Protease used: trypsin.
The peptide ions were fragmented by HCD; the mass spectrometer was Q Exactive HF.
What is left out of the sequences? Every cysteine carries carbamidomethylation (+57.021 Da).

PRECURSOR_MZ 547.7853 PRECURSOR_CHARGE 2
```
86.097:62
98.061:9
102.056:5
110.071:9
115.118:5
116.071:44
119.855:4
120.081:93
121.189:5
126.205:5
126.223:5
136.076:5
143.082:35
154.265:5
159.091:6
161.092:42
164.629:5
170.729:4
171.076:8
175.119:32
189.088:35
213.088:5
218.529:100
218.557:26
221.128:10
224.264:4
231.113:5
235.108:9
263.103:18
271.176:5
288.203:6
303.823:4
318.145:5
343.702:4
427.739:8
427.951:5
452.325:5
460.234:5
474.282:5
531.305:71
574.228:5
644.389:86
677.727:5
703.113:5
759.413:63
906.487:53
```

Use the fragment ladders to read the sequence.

The neutral mass of the precursor (m/z 547.7853, 2+) is 1093.556 Da.

y ions read from the C-terminal end; the starting point is water plus a proton (19.018):
y1 175.119: +156.101 = R
y2 288.203: +113.084 = L/I
y3 474.282: +186.079 = W
y4 531.305: +57.023 = G
y5 644.389: +113.084 = L/I
y6 759.413: +115.024 = D
y7 906.487: +147.074 = F
Taking the last y ion from MH+ leaves 188.08 = a gap (could be G + M, or S + T, in either order)

The steps fix <gap 188.08>FDLGWLR, where a mass stands for residues that they leave open. Leu and Ile weigh the same, so both are written L.

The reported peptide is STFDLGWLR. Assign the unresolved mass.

The gap of 188.08 is ST, calculated 188.080.
Peptide mass: 1093.556 Da (calculated).

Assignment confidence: 0.99
Fragment assignments: 175.119 (y1+) | 288.203 (y2+) | 474.282 (y3+) | 531.305 (y4+) | 644.389 (y5+) | 759.413 (y6+) | 906.487 (y7+) | 189.088 (b2+) | 271.176 (y2-NH3+) | 171.076 (b2-H2O+) | 318.145 (b3-H2O+) | 161.092 (a2+) | 235.108 (int(FD-CO)) | 263.103 (int(FD)) | 86.097 (imm L/I) | 120.081 (imm F) | 159.091 (imm W)